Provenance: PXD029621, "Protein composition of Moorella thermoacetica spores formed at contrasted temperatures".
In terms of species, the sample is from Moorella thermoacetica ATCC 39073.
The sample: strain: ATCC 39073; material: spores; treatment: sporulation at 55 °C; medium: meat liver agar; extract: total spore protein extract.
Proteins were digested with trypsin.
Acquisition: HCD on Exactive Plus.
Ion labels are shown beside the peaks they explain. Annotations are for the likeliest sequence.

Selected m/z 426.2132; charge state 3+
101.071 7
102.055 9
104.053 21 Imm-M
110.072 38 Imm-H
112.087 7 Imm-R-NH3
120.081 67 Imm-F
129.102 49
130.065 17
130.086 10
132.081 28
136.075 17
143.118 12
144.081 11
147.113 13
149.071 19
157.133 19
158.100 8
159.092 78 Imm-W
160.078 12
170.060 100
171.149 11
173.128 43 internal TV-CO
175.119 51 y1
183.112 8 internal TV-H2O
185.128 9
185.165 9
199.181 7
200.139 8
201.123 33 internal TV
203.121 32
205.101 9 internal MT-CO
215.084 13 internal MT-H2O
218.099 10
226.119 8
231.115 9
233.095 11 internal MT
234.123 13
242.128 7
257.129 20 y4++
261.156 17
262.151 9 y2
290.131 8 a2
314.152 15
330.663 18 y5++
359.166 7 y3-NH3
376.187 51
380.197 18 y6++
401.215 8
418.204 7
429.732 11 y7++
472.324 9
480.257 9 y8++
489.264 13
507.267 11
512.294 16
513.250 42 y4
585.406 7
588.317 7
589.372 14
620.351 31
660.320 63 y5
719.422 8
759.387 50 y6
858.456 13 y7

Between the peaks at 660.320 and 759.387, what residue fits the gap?
The peaks are 99.067 apart, matching valine (V) with residue mass 99.068.

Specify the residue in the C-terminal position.
The residue is arginine (R).

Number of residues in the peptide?
It contains 10 residues.

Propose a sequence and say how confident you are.
  WMTVVFHNSR [near certain]

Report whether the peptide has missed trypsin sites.
Zero missed sites.

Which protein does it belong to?
DNA methylase N-4/N-6 (Moth_0639, Q2RKS2), residues 531 to 540.

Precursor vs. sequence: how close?
theoretical_mz=426.2134; error=-0.4 ppm.

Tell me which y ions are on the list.
y1, y2, y4, y5, y6, y7 and y8.